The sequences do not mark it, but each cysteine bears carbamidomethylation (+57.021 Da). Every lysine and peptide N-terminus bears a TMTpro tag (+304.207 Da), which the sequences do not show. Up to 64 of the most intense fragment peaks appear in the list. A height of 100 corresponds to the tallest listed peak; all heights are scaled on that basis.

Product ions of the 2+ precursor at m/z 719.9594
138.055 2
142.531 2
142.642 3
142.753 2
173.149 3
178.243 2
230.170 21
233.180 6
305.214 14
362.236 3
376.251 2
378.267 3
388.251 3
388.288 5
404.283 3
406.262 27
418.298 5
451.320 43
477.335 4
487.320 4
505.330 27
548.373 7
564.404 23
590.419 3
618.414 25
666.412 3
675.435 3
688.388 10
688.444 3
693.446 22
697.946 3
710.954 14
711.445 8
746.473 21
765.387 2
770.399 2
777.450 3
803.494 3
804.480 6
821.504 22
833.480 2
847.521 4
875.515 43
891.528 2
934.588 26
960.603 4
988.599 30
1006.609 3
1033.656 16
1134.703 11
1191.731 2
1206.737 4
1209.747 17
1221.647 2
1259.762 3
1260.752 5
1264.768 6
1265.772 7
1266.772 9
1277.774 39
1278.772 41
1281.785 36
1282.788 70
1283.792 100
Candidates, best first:
* TVLQELK	70%
* TVLQEIK	30%
Annotated peaks, assuming the first: 451.320 [y1], 564.404 [y2], 693.446 [y3], 821.504 [y4], 934.588 [y5], 1033.656 [y6], 406.262 [b1], 505.330 [b2], 618.414 [b3], 746.473 [b4], 875.515 [b5], 988.599 [b6], 675.435 [y3-H2O], 803.494 [y4-H2O], 804.480 [y4-NH3], 487.320 [b2-H2O], 378.267 [a1], 477.335 [a2], 590.419 [a3], 847.521 [a5], 960.603 [a6], 710.954 [parent-H2O^2+], 711.445 [parent-NH3^2+], 305.214 [intact tag]

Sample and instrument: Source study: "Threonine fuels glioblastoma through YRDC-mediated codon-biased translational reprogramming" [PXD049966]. Species sampled: Homo sapiens. Sample details: strain: GSC456; material: glioblastoma stem cells; health: glioblastoma; fraction: 04. Digest: trypsin. Acquired on Orbitrap Fusion Lumos with HCD.